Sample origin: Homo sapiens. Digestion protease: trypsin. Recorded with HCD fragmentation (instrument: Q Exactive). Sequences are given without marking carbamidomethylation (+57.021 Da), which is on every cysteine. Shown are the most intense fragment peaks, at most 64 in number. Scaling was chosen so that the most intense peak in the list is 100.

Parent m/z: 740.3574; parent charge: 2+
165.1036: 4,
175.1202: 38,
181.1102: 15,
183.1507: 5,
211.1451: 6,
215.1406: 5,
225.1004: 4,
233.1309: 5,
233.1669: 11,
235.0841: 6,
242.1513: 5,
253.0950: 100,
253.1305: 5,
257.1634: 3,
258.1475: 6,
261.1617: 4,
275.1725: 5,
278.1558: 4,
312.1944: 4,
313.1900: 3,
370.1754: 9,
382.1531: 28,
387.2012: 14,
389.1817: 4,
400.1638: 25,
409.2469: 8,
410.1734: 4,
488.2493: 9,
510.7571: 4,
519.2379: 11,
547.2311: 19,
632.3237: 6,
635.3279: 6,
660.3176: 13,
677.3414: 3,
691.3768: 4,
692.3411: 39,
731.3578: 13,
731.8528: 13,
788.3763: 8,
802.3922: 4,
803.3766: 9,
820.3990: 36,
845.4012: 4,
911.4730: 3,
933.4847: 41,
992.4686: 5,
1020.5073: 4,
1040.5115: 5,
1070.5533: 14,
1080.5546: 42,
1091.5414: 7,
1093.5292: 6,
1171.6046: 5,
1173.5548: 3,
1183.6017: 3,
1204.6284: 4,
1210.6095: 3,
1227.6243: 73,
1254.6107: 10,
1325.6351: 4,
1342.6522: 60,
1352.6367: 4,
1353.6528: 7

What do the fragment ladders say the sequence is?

A precursor at m/z 740.3574 with charge 2+ means a neutral mass of 1478.700 Da.

Series: y; read from: C-terminus; start: water plus a proton (19.018):
y1 175.1202: +156.1024 = R
y3 387.2012: +212.0810 = perhaps D + P (order unknown)
y4 488.2493: +101.0481 = T
y6 692.3411: +204.0918 = perhaps F + G (order unknown)
y7 820.3990: +128.0579 = Q
y8 933.4847: +113.0857 = L/I
y9 1080.5546: +147.0699 = F
y10 1227.6243: +147.0697 = F
y11 1342.6522: +115.0279 = D
What is left from the last y ion to MH+: 137.06 = H

Take a proton (1.007) as the start and read the b series from the N-terminus:
b2 253.0950: +252.0877 = perhaps D + H (order unknown)
b3 400.1638: +147.0688 = F
b4 547.2311: +147.0673 = F
b5 660.3176: +113.0865 = L/I
b6 788.3763: +128.0587 = Q
b7 845.4012: +57.0249 = G
b8 992.4686: +147.0674 = F

That gives HDFFLQGFT{212.0810}R; these steps do not settle the rest. Each L may be isoleucine.

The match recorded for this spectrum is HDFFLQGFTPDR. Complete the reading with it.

- PD: calculated 212.080, observed 212.0810
Total: 1478.694 Da calculated, 1478.700 Da from the precursor.

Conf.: confident, 99%
Matched peaks:
b2	253.10
y10	1227.62
y11	1342.65
y9	1080.55
y8	933.48
y6	692.34
y1	175.12
y7	820.40
b3-H2O	382.15
b3	400.16
b4	547.23
y3	387.20
b5	660.32
precursor-NH3^2+	731.85
precursor-H2O^2+	731.36
a4	519.24
int(FL-CO)	233.17
y3-NH3	370.18
y4	488.25
y7-NH3	803.38
b6	788.38
a5	632.32
b2-H2O	235.08
int(LQ)	242.15
b8	992.47
int(DFF)	410.17
y7-H2O	802.39
int(FL)	261.16
a2	225.10
y11-NH3	1325.64
b7	845.40
b10-NH3	1173.55